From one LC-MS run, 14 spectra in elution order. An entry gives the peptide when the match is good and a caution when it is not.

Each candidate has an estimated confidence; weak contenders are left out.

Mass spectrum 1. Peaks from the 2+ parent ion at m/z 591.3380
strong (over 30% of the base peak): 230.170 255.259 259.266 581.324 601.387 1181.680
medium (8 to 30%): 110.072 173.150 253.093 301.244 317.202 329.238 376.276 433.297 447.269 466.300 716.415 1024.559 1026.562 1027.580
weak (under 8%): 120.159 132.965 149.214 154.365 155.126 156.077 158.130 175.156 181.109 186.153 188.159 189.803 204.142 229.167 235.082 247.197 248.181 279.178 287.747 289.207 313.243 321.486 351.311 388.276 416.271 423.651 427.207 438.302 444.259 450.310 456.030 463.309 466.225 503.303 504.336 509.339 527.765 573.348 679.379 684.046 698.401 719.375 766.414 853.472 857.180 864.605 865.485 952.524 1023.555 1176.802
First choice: [TMT6plex]-SVSSESK[TMT6plex] (confidence 0.90)
Molecular formula: C44[13C]8H90N10[15N]2O18 | Residues the ladder does not order: S4-E5
Peak labels:
- 230.170: tag ion
- 289.207: a(1)
- 317.202: b(1)
- 376.276: y(1)
- 388.276: a(2)
- 416.271: b(2)
- 463.309: y(2)
- 503.303: b(3)
- 679.379: y(4)
- 719.375: b(5)
- 766.414: y(5)
- 865.485: y(6)
- 1181.680: prec

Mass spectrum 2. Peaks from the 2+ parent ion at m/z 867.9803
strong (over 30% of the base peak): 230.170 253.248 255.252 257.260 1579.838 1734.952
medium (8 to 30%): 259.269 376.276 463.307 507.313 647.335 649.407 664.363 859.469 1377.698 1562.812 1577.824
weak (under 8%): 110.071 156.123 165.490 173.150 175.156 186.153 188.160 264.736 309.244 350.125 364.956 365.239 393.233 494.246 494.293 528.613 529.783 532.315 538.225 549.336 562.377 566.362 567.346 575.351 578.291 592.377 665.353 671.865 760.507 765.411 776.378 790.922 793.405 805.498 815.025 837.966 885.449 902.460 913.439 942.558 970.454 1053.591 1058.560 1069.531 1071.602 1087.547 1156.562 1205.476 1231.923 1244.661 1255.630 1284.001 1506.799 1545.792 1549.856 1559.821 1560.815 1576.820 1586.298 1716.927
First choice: [TMT6plex]-YRDEHGVSVSK[TMT6plex] (confidence 0.99)
Molecular formula: C70[13C]8H125N19[15N]2O23 | Protein: Annexin (KIW84_056064, A0A9D4WX61) | Location: 208-218 | Species: Pisum sativum | Residues the ladder does not order: none
Peak labels:
- 110.071: imm(H)
- 230.170: tag ion
- 365.239: a(1)
- 376.276: y(1)
- 393.233: b(1)
- 463.307: y(2)
- 494.246: b(6)^2+
- 549.336: b(2)
- 562.377: y(3)
- 578.291: b(8)-18^2+
- 647.335: b(3)-17
- 649.407: y(4)
- 664.363: b(3)
- 671.865: y(10)^2+
- 765.411: a(4)
- 776.378: b(4)-17
- 793.405: b(4)
- 805.498: y(6)
- 859.469: prec-17^2+
- 913.439: b(5)-17
- 942.558: y(7)
- 970.454: b(6)-17
- 1053.591: y(8)-18
- 1069.531: b(7)-17
- 1071.602: y(8)
- 1156.562: b(8)-17
- 1255.630: b(9)-17
- 1734.952: prec

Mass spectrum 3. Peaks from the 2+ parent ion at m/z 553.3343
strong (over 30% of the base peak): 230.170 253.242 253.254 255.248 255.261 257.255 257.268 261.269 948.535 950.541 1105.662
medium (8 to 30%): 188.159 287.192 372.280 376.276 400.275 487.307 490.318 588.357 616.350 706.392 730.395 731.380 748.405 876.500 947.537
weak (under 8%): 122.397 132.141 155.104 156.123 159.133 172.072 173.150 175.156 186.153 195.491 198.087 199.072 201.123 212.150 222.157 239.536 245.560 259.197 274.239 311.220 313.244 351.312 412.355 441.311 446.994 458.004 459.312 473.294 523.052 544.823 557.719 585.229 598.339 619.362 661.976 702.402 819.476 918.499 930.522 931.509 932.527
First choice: [TMT6plex]-GISGGEK[TMT6plex] (confidence 0.90)
Molecular formula: C42[13C]8H86N10[15N]2O15 | Residues the ladder does not order: G4-E6
Peak labels:
- 230.170: tag ion
- 259.197: a(1)
- 287.192: b(1)
- 372.280: a(2)
- 376.276: y(1)
- 400.275: b(2)
- 459.312: a(3)
- 487.307: b(3)
- 544.823: prec-17^2+
- 619.362: y(4)
- 702.402: a(6)
- 706.392: y(5)
- 730.395: b(6)
- 819.476: y(6)
- 1105.662: prec

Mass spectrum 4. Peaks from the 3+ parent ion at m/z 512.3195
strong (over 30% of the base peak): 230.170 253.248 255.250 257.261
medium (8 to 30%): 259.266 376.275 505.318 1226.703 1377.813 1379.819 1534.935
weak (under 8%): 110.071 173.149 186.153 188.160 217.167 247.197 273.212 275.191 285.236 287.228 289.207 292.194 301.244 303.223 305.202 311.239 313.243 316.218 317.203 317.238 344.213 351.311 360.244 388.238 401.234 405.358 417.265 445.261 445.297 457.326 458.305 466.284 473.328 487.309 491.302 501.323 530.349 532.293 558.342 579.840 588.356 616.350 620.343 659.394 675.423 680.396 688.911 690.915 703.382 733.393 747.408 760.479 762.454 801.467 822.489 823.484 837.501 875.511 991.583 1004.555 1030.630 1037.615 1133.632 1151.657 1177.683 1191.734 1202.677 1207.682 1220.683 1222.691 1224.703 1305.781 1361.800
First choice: [TMT6plex]-NTLK[TMT6plex]DEK[TMT6plex] (confidence 0.45) or [TMT6plex]-NTIK[TMT6plex]DEK[TMT6plex] (confidence 0.45)
Mass alone cannot separate the I and L versions.
Peak labels for the first candidate:
- 230.170: tag ion
- 316.218: a(1)
- 344.213: b(1)
- 376.275: y(1)
- 417.265: a(2)
- 445.261: b(2)
- 458.305: b(4)^2+
- 487.309: y(2)-18
- 505.318: y(2)
- 530.349: a(3)
- 558.342: b(3)
- 620.343: y(3)
- 1030.630: b(5)
- 1191.734: y(6)
- 1534.935: prec

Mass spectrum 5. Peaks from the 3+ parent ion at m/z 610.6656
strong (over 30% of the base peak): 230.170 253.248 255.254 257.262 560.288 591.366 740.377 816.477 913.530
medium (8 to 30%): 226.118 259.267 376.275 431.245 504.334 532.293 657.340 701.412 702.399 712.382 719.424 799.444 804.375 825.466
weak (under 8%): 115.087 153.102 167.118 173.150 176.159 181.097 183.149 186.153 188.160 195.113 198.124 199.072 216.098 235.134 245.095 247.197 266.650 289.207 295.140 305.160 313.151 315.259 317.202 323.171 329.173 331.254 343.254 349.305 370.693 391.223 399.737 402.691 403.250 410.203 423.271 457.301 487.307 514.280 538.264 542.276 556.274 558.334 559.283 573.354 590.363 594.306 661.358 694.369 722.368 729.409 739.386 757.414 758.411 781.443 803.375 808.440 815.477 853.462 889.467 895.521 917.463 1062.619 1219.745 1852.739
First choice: [TMT6plex]-SNEPM[Oxidation]LPPQSQK[TMT6plex] (confidence 0.99)
Molecular formula: C73[13C]8H134N18[15N]2O25S | Protein: NADPH-dependent aldehyde reductase 1 (KIW84_040221, A0A9D4X4R2) | Location: 3-14 | Species: Pisum sativum | Residues the ladder does not order: none
Peak labels:
- 167.118: int. PP-28
- 195.113: int. PP
- 198.124: int. PQ-28
- 216.098: int. QS
- 226.118: int. PQ
- 230.170: tag ion
- 245.095: int. PM[Oxidation]
- 289.207: a(1)
- 295.140: int. PQS-18
- 313.151: int. PQS
- 317.202: b(1)
- 323.171: int. PPQ
- 376.275: y(1)
- 399.737: y(5)-18^2+
- 403.250: a(2)
- 410.203: int. PPQS
- 431.245: b(2)
- 487.307: y(2)-17
- 504.334: y(2)
- 532.293: a(3)
- 538.264: int. PPQSQ
- 542.276: b(3)-18
- 560.288: b(3)
- 573.354: y(3)-18
- 591.366: y(3)
- 657.340: b(4)
- 701.412: y(4)-18
- 702.399: y(4)-17
- 719.424: y(4)
- 740.377: b(5)-64
- 799.444: y(5)-17
- 804.375: b(5)
- 816.477: y(5)
- 853.462: b(6)-64
- 889.467: a(6)
- 895.521: y(6)-18
- 913.530: y(6)
- 917.463: b(6)

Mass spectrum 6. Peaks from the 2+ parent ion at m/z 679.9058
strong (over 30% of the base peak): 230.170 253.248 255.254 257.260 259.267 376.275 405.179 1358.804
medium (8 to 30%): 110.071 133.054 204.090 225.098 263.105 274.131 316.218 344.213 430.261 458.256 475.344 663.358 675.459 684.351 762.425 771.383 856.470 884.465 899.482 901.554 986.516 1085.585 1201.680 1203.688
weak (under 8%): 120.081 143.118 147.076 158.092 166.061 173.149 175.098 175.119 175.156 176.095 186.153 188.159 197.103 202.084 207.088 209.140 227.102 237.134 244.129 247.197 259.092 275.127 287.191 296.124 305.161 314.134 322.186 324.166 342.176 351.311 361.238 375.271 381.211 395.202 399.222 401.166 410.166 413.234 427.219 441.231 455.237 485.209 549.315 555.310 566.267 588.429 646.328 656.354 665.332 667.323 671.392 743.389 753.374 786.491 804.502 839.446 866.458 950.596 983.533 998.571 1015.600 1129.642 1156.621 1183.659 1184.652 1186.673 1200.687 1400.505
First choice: [TMT6plex]-NNPESLVK[TMT6plex] (confidence 0.99)
Molecular formula: C54[13C]8H105N13[15N]2O18 | Protein: acetylglutamate kinase (KIW84_050929, A0A9D5AD54) | Location: 269-276 | Species: Pisum sativum | Residues the ladder does not order: none
Peak labels:
- 230.170: tag ion
- 296.124: int. PES-18
- 314.134: int. PES
- 316.218: a(1)
- 344.213: b(1)
- 376.275: y(1)
- 427.219: int. PESL
- 430.261: a(2)
- 441.231: b(2)-17
- 458.256: b(2)
- 475.344: y(2)
- 555.310: b(3)
- 588.429: y(3)
- 656.354: a(4)
- 667.323: b(4)-17
- 671.392: prec-17^2+
- 675.459: y(4)
- 684.351: b(4)
- 743.389: a(5)
- 753.374: b(5)-18
- 771.383: b(5)
- 786.491: y(5)-18
- 804.502: y(5)
- 856.470: a(6)
- 866.458: b(6)-18
- 884.465: b(6)
- 901.554: y(6)
- 983.533: b(7)
- 998.571: y(7)-17
- 1015.600: y(7)
- 1358.804: prec

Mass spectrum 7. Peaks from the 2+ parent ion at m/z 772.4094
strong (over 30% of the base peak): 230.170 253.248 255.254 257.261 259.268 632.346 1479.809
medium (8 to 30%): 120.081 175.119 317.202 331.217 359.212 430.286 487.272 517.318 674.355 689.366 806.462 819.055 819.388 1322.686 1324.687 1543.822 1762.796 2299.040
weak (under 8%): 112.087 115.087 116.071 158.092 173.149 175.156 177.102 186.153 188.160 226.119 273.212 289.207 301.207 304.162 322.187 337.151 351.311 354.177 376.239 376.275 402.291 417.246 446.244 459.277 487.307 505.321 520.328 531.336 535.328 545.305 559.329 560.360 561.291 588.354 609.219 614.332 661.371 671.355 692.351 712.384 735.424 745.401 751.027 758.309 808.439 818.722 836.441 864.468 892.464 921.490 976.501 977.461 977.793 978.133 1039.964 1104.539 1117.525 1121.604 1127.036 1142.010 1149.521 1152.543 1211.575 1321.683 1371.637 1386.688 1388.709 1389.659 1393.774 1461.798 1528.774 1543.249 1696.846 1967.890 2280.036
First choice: [TMT6plex]-ESLDAFM[Oxidation]EK[TMT6plex] (confidence 0.90)
Molecular formula: C62[13C]8H112N12[15N]2O22S | Protein: argininosuccinate synthase (KIW84_054050, A0A9D4WWL8) | Location: 403-411 | Species: Pisum sativum | Residues the ladder does not order: A5-F6
Peak labels:
- 120.081: imm(F)
- 230.170: tag ion
- 331.217: a(1)
- 359.212: b(1)
- 376.275: y(1)
- 446.244: b(2)
- 487.307: y(2)-18
- 505.321: y(2)
- 531.336: a(3)
- 559.329: b(3)
- 588.354: y(3)-64
- 674.355: b(4)
- 735.424: y(4)-64
- 806.462: y(5)-64
- 864.468: a(6)
- 892.464: b(6)
- 921.490: y(6)-64
- 1104.539: b(8)-64
- 1121.604: y(8)-64

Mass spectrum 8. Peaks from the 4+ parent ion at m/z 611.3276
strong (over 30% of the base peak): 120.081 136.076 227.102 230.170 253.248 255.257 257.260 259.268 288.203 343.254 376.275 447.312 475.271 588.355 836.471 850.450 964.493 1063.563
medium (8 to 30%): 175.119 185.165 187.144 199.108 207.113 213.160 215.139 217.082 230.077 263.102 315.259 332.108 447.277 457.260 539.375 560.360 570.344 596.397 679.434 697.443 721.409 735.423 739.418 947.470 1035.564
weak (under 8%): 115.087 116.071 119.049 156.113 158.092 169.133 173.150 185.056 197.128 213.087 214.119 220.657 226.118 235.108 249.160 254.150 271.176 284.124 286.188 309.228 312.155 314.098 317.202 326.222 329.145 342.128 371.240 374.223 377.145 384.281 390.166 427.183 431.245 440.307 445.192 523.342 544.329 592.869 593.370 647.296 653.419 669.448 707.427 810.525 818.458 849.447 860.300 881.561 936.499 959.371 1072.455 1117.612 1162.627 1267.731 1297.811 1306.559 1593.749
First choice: [TMT6plex]-SGTLFDNVVITDDPEYAK[TMT6plex] (confidence 0.99)
Molecular formula: C104[13C]8H174N22[15N]2O36 | Protein: Calreticulin (KIW84_064128, A0A9D4WAS3) | Location: 328-345 | Species: Pisum sativum | Residues the ladder does not order: I10-D13, E15-Y16
Peak labels:
- 120.081: imm(F)
- 136.076: imm(Y)
- 185.165: int. VI-28
- 187.144: int. TL-28
- 197.128: int. TL-18
- 199.108: int. PE-28
- 207.113: int. YA-28
- 213.087: int. DP
- 213.160: int. VI
- 214.119: int. NV
- 215.139: int. TL
- 217.082: int. TD
- 227.102: int. PE
- 230.077: int. DN
- 230.170: tag ion
- 235.108: int. YA
- 263.102: int. FD
- 314.098: int. TDD-18
- 317.202: b(1)
- 329.145: int. DNV
- 332.108: int. TDD
- 342.128: int. DPE
- 374.223: b(2)
- 376.275: y(1)
- 377.145: int. FDN
- 390.166: int. PEY
- 445.192: int. ITDD
- 447.277: a(3)
- 447.312: y(2)
- 457.260: b(3)-18
- 475.271: b(3)
- 560.360: a(4)
- 570.344: b(4)-18
- 588.355: b(4)
- 707.427: a(5)
- 721.409: y(4)-18
- 735.423: b(5)
- 739.418: y(4)
- 818.458: y(5)-18
- 836.471: y(5)
- 850.450: b(6)
- 936.499: a(7)
- 947.470: b(7)-17
- 964.493: b(7)
- 1035.564: a(8)
- 1063.563: b(8)
- 1162.627: b(9)

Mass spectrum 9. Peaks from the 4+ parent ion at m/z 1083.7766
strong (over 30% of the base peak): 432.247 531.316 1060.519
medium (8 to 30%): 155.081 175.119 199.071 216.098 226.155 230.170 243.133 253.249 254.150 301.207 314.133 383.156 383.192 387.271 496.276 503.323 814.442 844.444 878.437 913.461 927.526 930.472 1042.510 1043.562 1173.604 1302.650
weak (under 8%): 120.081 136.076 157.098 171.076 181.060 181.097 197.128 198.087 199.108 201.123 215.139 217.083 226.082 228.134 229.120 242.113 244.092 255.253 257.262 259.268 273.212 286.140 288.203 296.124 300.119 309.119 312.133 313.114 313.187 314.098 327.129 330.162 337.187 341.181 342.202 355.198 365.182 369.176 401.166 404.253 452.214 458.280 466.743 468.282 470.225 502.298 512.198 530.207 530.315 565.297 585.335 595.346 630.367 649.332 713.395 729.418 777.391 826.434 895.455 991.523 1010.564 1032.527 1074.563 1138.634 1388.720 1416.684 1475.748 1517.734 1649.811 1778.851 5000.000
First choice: [TMT6plex]-AMVPTDSEIENTNISPGVELVESSSSYQM[Oxidation]LTQM[Oxidation]DVLR (confidence 0.98)
Molecular formula: C179[13C]4H300N45[15N]O68S3 | Protein: CBS domain-containing protein (KIW84_058323, A0A9D4X4N2) | Location: 165-201 | Species: Pisum sativum | Residues the ladder does not order: P4-T5, S7-E8, N13-M29
Peak labels:
- 136.076: imm(Y)
- 155.081: int. PG
- 157.098: int. GV
- 175.119: y(1)
- 181.097: int. PT-18
- 197.128: int. VP
- 198.087: int. NT-18
- 199.071: int. TD-18
- 199.108: int. PT
- 201.123: int. IS
- 215.139: int. LT
- 216.098: int. NT
- 217.083: int. TD
- 226.082: int. EN-18
- 228.134: int. NI
- 229.120: int. VE
- 230.170: tag ion
- 242.113: int. SPG
- 243.133: int. EI
- 244.092: int. EN
- 254.150: int. PGV
- 273.212: a(1)
- 286.140: int. GVE
- 288.203: y(2)
- 296.124: int. PTD-18
- 301.207: b(1)
- 314.133: int. PTD
- 341.181: int. SPGV
- 342.202: int. VEL
- 355.198: int. ISPG
- 383.192: int. PGVE
- 387.271: y(3)
- 401.166: int. PTDS
- 404.253: a(2)
- 432.247: b(2)
- 496.276: int. PGVEL
- 502.298: y(4)
- 503.323: a(3)
- 530.207: int. PTDSE
- 531.316: b(3)
- 585.335: y(5)-64
- 595.346: int. PGVELV
- 649.332: y(5)
- 713.395: y(6)-64
- 729.418: b(5)
- 777.391: y(6)
- 814.442: y(7)-64
- 826.434: b(6)-18
- 844.444: b(6)
- 878.437: y(7)
- 913.461: b(7)-18
- 927.526: y(8)-64
- 991.523: y(8)
- 1032.527: a(8)
- 1042.510: b(8)-18
- 1060.519: b(8)
- 1074.563: y(9)-64
- 1173.604: b(9)
- 1302.650: b(10)
- 1416.684: b(11)
- 1517.734: b(12)

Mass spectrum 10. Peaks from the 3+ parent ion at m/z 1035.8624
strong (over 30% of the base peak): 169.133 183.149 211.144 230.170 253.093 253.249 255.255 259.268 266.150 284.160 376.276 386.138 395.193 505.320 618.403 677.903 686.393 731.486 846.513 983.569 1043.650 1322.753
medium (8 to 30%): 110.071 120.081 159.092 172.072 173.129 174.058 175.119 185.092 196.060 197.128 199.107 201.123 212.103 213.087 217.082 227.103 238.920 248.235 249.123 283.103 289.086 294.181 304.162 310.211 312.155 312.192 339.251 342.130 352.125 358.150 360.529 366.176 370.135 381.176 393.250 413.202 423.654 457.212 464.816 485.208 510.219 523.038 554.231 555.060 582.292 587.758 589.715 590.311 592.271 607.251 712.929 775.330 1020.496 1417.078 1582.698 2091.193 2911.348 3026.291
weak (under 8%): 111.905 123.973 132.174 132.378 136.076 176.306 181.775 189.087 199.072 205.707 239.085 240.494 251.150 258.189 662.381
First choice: [Acetyl]-MDPVSEWGNTPLVTVDPEIHDLIEK[TMT6plex] (confidence 0.90)
Molecular formula: C136[13C]4H218N31[15N]O45S | Residues the ladder does not order: S5-D16, P17-I19
Peak labels:
- 110.071: imm(H)
- 159.092: imm(W)
- 174.058: b(1)
- 230.170: tag ion
- 266.150: int. PVS-18
- 284.160: int. PVS
- 289.086: b(2)
- 294.181: int. TPL-18
- 310.211: int. PLV
- 312.155: int. DPV
- 312.192: int. TPL
- 342.130: int. DPE
- 358.150: int. WGN
- 366.176: int. IHD
- 376.276: y(1)
- 386.138: b(3)
- 413.202: int. PVSE
- 457.212: a(4)
- 485.208: b(4)
- 505.320: y(2)
- 554.231: b(5)-18
- 592.271: int. PEIHD
- 618.403: y(3)
- 731.486: y(4)
- 846.513: y(5)
- 983.569: y(6)
- 1322.753: y(9)

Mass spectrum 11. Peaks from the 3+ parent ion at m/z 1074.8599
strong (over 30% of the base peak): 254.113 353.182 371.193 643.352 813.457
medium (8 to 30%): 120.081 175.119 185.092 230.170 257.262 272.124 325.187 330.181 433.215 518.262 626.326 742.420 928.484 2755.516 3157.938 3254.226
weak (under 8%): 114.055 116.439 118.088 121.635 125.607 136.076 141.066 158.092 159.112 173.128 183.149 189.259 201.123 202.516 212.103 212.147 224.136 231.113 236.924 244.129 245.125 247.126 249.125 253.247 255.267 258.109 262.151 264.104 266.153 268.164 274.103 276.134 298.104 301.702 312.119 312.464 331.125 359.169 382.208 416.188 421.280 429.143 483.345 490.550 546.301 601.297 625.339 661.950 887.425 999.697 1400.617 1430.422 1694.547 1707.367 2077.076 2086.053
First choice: [Acetyl]-AASVFTVSQDGTGDFQTVQEAIDAVPLGNSR (confidence 0.90)
Molecular formula: C138H216N38O51 | Protein: Pectinesterase (KIW84_036035, A0A9D4Y382) | Location: 2-32 | Species: Pisum sativum | Residues the ladder does not order: T6-I22, G28-N29
Peak labels:
- 114.055: b(1)
- 120.081: imm(F)
- 158.092: y(1)-17
- 173.128: int. TV-28
- 175.119: y(1)
- 185.092: b(2)
- 201.123: int. TV
- 231.113: int. FT-18
- 244.129: a(3)
- 245.125: y(2)-17
- 249.125: int. FT
- 254.113: b(3)-18
- 258.109: int. QE
- 262.151: y(2)
- 268.164: int. AVP
- 272.124: b(3)
- 274.103: int. DGT
- 276.134: int. FQ
- 331.125: int. SQD
- 353.182: b(4)-18
- 359.169: y(3)-17
- 371.193: b(4)
- 382.208: int. PLGN
- 416.188: y(4)-17
- 433.215: y(4)
- 518.262: b(5)
- 546.301: y(5)
- 601.297: b(6)-18
- 625.339: y(6)-18
- 626.326: y(6)-17
- 643.352: y(6)
- 742.420: y(7)
- 813.457: y(8)
- 928.484: y(9)

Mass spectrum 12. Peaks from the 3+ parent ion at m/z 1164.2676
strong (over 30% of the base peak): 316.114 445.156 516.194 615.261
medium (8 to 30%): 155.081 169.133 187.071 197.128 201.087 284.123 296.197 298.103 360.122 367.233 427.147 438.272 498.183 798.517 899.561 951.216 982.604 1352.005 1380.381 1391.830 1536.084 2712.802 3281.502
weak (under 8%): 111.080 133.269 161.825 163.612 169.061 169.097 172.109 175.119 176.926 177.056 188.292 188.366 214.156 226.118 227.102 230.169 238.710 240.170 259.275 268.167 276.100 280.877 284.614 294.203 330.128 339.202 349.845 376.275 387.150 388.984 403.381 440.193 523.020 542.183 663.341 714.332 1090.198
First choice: [Acetyl]-SGEEAVVAAEPVVAAPGIPGEPM[Oxidation]DIM[Oxidation]TAVQLVLR (confidence 0.85)
Molecular formula: C152H252N38O51S2 | Protein: 40S ribosomal protein S12 (KIW84_071255, A0A9D4VIJ7) | Location: 2-35 | Species: Pisum sativum | Residues the ladder does not order: S1-G2, A8-M26, A28-L33
Peak labels:
- 155.081: int. PG
- 169.061: b(2)-18
- 169.097: int. AP
- 169.133: int. PV-28
- 175.119: y(1)
- 187.071: b(2)
- 197.128: int. PV
- 201.087: int. EA
- 226.118: int. APG
- 227.102: int. EP
- 268.167: int. PGI
- 284.123: int. PGE
- 296.197: int. PVV
- 298.103: b(3)-18
- 316.114: b(3)
- 330.128: int. EEA
- 339.202: int. VAAP
- 360.122: int. PM[Oxidation]D
- 367.233: int. PVVA
- 387.150: int. GEEA
- 427.147: b(4)-18
- 438.272: int. PVVAA
- 445.156: b(4)
- 498.183: b(5)-18
- 516.194: b(5)
- 615.261: b(6)
- 714.332: b(7)
- 798.517: y(7)
- 899.561: y(8)
- 982.604: y(9)-64

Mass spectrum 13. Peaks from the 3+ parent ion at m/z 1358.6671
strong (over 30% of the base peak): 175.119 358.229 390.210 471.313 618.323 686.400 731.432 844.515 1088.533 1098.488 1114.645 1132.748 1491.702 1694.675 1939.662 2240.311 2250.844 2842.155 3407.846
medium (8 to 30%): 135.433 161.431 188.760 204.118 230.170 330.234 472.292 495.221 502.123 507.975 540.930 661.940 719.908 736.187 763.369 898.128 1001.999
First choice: [TMT6plex]-QLPYLVGNIVEILEM[Oxidation]NPEDEAEEDGANIDLDSQR (confidence 0.90)
Molecular formula: C171[13C]4H278N43[15N]O65S | Protein: TATA-binding protein (KIW84_015806, A0A9D5H0W8) | Location: 68-101 | Species: Pisum sativum | Residues the ladder does not order: P3-Y4, V6-N8, I9-D24, G25-D29, L30-D31, S32-Q33
Peak labels:
- 175.119: y(1)
- 230.170: tag ion
- 330.234: a(1)
- 358.229: b(1)
- 390.210: y(3)
- 471.313: b(2)
- 618.323: y(5)
- 731.432: b(4)
- 844.515: b(5)
- 1088.533: y(10)
- 1114.645: b(8)

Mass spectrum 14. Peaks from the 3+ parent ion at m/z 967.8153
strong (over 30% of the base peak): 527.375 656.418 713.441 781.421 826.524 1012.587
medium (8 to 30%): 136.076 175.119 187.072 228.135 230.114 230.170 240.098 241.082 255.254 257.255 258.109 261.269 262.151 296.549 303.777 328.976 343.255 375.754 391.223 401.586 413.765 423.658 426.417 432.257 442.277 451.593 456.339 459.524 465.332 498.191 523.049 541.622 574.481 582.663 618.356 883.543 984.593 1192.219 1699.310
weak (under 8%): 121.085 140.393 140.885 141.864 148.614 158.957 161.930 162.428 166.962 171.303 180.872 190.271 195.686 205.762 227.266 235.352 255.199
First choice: [+229.1629]-ILAEGIGEVQEIIDM[+15.9949]C[+45.9877]DYSVGLSR (confidence 0.90)
Peak labels:
- 136.076: imm(Y)
- 175.119: y(1)
- 187.072: int. EG
- 228.135: int. VQ
- 230.114: int. QE-28
- 230.170: tag ion
- 240.098: int. QE-18
- 258.109: int. QE
- 262.151: y(2)
- 343.255: b(1)
- 432.257: y(4)
- 456.339: b(2)
- 527.375: b(3)
- 618.356: y(6)
- 656.418: b(4)
- 713.441: b(5)
- 781.421: y(7)
- 826.524: b(6)
- 883.543: b(7)
- 984.593: a(8)
- 1012.587: b(8)

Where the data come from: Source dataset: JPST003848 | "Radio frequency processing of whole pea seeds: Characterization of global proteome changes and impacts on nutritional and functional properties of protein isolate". Derived from Lathyrus oleraceus subsp. oleraceus. Yellow pea seeds were treated with radio frequency processing and the protein isolate was analysed by TMT-labelled global proteomics. Runs are fractions of two TMT plexes; the mixed conditions are labelled within each run. Conditions of this sample: material: seed protein isolate. enzyme=trypsin. Instrument = Q Exactive.